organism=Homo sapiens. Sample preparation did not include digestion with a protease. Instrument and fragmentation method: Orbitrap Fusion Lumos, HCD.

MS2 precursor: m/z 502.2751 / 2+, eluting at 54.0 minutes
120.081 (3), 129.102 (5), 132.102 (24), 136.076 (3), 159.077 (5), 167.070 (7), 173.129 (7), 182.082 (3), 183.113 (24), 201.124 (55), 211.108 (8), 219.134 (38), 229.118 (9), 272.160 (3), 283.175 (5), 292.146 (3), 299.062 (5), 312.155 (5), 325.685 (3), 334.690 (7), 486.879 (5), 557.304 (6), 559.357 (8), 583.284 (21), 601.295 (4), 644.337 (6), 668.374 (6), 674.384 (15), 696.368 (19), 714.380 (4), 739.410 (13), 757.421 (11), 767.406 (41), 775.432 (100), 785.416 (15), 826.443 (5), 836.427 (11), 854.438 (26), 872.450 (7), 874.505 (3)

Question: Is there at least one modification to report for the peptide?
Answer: No reportable modification.

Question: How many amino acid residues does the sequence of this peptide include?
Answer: 9 residues in total.

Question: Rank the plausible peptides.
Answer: EVTDRIASL [confident, 99%]

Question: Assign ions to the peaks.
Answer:
- 132.10: y1+
- 159.08: internal AS
- 201.12: a2+
- 211.11: b2-H2O+
- 219.13: y2+
- 229.12: b2+
- 272.16: y3-H2O+
- 292.15: b5-H2O++
- 312.16: b3-H2O+
- 559.36: y5+
- 583.28: b5-H2O+
- 601.30: b5+
- 674.38: y6+
- 696.37: b6-H2O+
- 714.38: b6+
- 757.42: y7-H2O+
- 767.41: b7-H2O+
- 775.43: y7+
- 785.42: b7+
- 854.44: b8-H2O+
- 872.45: b8+
- 874.51: y8+

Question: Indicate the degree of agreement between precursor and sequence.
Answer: The calculated m/z is 502.2746, so the error is +1.1 ppm.